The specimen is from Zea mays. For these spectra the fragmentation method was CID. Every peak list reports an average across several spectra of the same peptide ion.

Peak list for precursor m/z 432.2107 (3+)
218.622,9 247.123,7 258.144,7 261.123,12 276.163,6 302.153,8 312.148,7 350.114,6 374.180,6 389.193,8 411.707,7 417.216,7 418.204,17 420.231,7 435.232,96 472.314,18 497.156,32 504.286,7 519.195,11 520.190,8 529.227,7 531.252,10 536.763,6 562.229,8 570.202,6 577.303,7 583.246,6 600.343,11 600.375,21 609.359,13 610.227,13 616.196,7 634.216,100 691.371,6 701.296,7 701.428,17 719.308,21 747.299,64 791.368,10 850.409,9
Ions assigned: b_5 634.216, y_3 435.232, b_6 747.299, internal-HDED 497.156, a_6 719.308, y_3-NH3 418.204, internal-PY 261.123, b_4 519.195, b_4 iso1 520.190, b_5-H2O 616.196, a_2 247.123
Assignment: HHDEDLLPYR
Conf.: 0.90
Not ruled out: -
Formula: C57H83N17O18
Monoisotopic mass: 1293.6102 Da
Matched intensity: 59%
Order not fixed by the main ion series: H1-E4, P8-R10